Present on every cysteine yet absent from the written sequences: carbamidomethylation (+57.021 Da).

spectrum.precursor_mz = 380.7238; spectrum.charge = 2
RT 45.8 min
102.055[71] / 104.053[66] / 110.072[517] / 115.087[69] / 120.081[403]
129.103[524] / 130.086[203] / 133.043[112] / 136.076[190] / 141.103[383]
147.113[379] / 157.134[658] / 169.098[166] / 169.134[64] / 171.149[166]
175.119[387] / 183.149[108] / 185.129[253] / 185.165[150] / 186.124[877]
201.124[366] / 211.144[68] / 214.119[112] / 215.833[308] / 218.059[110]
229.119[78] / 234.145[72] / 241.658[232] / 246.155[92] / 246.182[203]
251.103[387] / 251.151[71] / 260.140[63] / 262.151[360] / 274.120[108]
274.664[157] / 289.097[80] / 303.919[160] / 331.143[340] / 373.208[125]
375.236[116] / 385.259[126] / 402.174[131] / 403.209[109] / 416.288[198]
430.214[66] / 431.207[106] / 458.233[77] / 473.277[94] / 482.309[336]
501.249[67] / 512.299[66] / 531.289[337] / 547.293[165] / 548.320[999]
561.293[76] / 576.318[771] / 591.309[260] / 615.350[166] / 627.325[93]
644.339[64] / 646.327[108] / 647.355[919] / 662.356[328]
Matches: {"LACGLVK": "99%"}
Mods: only the fixed ones; Precursor mass error: +2.3 ppm; Bonds covered: 5 of 6; Source protein: Calpain-5 (Capn5, O08688); Species: Mus musculus; Measured neutral mass: 759.433 Da
Fragment assignments: y1 +K at 147.11 | y2 +V at 246.18 | y4 +GL at 416.29 | y5 +C at 576.32 | y6 +A at 647.36 | b2 +LA at 185.13 | y1-H2O at 129.10 | y1-NH3 at 130.09 | a2 at 157.13 | ACG internal at 289.10 | CGL internal at 331.14 | CGLV internal at 430.21 | immonium C(cam) at 133.04

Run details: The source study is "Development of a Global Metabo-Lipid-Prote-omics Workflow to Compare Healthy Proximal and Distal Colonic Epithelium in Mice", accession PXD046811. Sample from Mus musculus. Sample details: genotype: wild type; health: healthy. Proteins were cut into peptides with trypsin. Which instrument and fragmentation? Q Exactive HF-X and HCD.